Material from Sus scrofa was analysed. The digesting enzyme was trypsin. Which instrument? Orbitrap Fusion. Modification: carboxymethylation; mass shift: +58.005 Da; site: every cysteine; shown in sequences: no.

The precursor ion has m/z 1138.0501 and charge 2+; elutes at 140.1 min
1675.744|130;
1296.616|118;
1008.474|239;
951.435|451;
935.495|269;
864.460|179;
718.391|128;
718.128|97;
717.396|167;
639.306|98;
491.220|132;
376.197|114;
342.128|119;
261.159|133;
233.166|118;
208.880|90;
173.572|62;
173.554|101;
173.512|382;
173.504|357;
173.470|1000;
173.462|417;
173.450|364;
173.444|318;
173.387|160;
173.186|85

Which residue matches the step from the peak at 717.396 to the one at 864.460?
The gap comes to 147.064. The residue that fits is phenylalanine (F), residue mass 147.068.

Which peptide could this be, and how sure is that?
  IFLPEDTYM(ox)DVAFLLDNSR (confidence 0.99)

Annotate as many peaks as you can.
233.166 → a2
261.159 → b2
342.128 → internal-PED
376.197 → y3
491.220 → y4
717.396 → y6
864.460 → y7
935.495 → y8
951.435 → y16++
1296.616 → y11
1675.744 → y14

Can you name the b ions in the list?
b2.

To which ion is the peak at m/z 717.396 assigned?
m/z 717.396, ion y6, the last 6 residues (LLDNSR), charge 1+.

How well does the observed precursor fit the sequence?
The calculated value is m/z 1138.0512, and the resulting error is -1.0 ppm.

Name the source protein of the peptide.
Collagen alpha-5(VI) chain (COL6A5, A0A8D1H7U8), residues 1948 to 1966 (not unique: other genes encoding it, 4).